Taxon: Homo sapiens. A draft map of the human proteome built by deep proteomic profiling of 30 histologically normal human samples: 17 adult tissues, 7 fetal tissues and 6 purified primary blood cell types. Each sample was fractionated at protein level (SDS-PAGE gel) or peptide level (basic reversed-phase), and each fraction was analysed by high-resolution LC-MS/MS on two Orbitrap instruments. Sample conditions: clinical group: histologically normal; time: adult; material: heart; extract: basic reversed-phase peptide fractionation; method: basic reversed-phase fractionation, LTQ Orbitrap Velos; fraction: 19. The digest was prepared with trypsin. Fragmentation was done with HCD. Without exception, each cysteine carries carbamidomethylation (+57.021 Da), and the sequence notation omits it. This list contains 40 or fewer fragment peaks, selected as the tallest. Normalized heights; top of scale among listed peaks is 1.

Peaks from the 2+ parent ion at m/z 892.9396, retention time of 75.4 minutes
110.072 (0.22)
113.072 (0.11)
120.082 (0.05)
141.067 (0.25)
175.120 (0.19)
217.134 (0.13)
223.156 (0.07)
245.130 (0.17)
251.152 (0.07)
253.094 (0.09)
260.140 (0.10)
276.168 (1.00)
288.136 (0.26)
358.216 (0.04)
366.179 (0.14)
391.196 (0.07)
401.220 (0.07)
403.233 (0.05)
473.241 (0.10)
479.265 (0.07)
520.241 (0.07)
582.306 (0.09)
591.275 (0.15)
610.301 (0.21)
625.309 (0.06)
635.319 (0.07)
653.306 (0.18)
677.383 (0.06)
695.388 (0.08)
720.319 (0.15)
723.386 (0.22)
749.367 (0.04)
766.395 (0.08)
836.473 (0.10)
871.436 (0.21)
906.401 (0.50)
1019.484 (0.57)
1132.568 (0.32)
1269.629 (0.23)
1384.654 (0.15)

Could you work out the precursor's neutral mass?
The expression (m/z − 1.00728) × 2 evaluates to 1783.865 Da.

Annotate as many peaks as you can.
* 110.072 = H immonium
* 113.072 = a1
* 120.082 = F immonium
* 141.067 = b1
* 175.120 = y1
* 223.156 = internal HL-CO
* 251.152 = internal HL
* 253.094 = internal DH
* 260.140 = a2
* 276.168 = y2
* 288.136 = b2
* 366.179 = internal LDH
* 391.196 = y3
* 401.220 = b3
* 479.265 = internal LDHL
* 520.241 = y4
* 591.275 = y5
* 625.309 = a5
* 635.319 = y10 2+
* 653.306 = b5
* 720.319 = y6
* 749.367 = y12 2+
* 766.395 = b6
* 906.401 = y7
* 1019.484 = y8
* 1132.568 = y9
* 1269.629 = y10
* 1384.654 = y11

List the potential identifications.
1. [Carbamyl]-PFLDHLIWEAEDTR | 99%